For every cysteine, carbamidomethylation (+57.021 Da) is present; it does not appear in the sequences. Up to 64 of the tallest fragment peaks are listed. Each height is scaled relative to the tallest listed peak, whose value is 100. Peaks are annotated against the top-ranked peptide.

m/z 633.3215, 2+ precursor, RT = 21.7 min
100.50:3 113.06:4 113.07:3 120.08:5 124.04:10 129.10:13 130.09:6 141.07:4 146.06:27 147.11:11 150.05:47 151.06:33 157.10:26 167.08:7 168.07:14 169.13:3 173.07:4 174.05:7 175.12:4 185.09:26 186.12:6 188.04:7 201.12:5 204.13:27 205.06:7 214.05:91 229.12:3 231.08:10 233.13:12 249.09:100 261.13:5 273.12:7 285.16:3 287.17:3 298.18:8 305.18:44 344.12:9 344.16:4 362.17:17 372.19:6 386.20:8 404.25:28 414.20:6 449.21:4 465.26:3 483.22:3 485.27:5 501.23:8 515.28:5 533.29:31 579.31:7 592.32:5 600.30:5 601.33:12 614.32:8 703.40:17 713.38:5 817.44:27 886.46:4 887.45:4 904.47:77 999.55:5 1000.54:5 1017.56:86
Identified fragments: {"y1": 147.11, "y2": 204.13, "y3": 305.18, "y4": 404.25, "y5": 533.29, "y7": 703.40, "y8": 817.44, "y9": 904.47, "y10": 1017.56, "b2": 249.09, "b3": 362.17, "b4": 449.21, "y1-H2O": 129.10, "y1-NH3": 130.09, "y2-H2O": 186.12, "y3-H2O": 287.17, "y5-H2O": 515.28, "y9-H2O": 886.46, "y9-NH3": 887.45, "y10-H2O": 999.55, "y10-NH3": 1000.54, "b2-CH4SO": 185.09, "b2-H2O": 231.08, "b3-CH4SO": 298.18, "b3-H2O": 344.16, "precursor-CH4SO²⁺": 601.33, "internal LS": 201.12, "internal VE": 229.12, "internal M[Oxidation]L-CO": 233.13, "internal M[Oxidation]L": 261.13, "internal SNA": 273.12, "internal NAV": 285.16, "internal SNAV": 372.19, "internal LSNA": 386.20, "internal NAVE": 414.20}
Leading candidate: TM[Oxidation]LSNAVEVTGK - secure, 99%
Mods: oxidation on M2; Monoisotopic mass: 1264.6333 Da; Share of listed intensity explained: 64%; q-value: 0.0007; Observed mass: 1264.628 Da; Residues whose order the peaks leave open: T1-M2, A6-V7

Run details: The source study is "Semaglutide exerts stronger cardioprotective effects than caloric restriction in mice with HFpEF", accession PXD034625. The sample derives from Mus musculus. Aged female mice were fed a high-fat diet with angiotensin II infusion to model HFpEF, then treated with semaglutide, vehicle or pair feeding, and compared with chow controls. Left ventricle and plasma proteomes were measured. The sample: material: blood plasma. Digested with trypsin. The fragmentation method was HCD.